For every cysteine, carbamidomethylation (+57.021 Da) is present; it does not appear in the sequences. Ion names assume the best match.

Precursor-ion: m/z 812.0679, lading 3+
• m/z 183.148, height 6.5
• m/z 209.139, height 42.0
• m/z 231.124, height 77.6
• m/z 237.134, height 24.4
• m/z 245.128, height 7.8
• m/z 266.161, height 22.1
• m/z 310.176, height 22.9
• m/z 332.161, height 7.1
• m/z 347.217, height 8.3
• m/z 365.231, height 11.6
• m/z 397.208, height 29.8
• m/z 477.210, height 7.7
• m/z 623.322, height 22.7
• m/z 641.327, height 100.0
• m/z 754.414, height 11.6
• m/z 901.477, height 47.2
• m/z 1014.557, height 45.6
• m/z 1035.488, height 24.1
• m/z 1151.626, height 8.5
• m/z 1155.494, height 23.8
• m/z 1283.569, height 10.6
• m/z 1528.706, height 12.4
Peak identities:
m/z 310.176: y2
m/z 397.208: y3
m/z 641.327: y5
m/z 754.414: y6
m/z 901.477: y7
m/z 1014.557: y8
m/z 1151.626: y9
m/z 1035.488: y17²⁺
m/z 266.161: b2
m/z 365.231: b3
m/z 1283.569: b11
m/z 623.322: y5-H2O
m/z 347.217: b3-H2O
m/z 209.139: HV-CO internal
m/z 237.134: HV internal
m/z 245.128: PF internal
m/z 332.161: PFS internal
Sequence: KHVSEAVCDEQHLFLPFSYK, confident, 99%
Modifications: only the fixed ones; Molecular formula: C111H164N28O32S; Calculated monoisotopic mass: 2433.1787 Da; Error: +1.3 ppm; Measured neutral mass: 2433.182 Da

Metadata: Digestion protease: trypsin. Measured on Q Exactive Plus.